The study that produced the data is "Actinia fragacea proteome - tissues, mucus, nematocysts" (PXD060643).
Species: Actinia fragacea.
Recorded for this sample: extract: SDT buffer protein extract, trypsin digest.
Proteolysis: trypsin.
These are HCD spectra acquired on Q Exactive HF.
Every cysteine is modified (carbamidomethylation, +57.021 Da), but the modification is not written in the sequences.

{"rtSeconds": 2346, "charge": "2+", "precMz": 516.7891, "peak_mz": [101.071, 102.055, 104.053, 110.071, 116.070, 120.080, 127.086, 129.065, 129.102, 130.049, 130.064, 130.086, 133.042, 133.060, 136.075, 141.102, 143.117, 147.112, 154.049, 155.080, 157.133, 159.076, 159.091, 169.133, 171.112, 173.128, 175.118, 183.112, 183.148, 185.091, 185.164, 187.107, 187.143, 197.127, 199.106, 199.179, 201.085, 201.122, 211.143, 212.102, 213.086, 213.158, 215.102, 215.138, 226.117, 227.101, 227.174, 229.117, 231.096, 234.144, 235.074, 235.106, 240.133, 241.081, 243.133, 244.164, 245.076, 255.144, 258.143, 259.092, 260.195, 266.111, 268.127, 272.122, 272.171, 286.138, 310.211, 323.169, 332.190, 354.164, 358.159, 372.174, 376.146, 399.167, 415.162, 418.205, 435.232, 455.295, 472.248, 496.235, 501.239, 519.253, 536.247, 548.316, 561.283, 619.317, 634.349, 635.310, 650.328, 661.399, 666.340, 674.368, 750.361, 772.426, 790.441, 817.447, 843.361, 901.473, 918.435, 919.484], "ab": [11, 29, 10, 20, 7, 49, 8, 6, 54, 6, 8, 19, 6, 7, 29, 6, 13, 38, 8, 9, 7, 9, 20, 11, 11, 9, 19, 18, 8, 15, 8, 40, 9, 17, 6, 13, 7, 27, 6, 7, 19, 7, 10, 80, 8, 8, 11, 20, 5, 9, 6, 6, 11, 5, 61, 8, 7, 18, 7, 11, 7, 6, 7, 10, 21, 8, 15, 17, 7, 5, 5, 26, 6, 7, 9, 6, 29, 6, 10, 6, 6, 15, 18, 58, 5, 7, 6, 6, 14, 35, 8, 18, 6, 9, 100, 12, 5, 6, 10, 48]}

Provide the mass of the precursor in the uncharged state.
That works out to 1031.564 Da: (m/z − 1.00728) × 2.

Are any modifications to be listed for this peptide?
No, none to report.

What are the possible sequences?
EIEIKCIK, probability 85% or IEEIKCIK, probability 10%
Two adjacent residues could be the other way round.

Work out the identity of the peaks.
- y6, 790.441
- a2, 215.138
- b2, 243.133
- y4, 548.316
- y1-H2O, 129.102
- y1, 147.112
- y5, 661.399
- a1, 102.055
- b3, 372.174
- y1-NH3, 130.086
- y6-H2O, 772.426
- y2, 260.195
- Imm-C(cam), 133.042
- b3-H2O, 354.164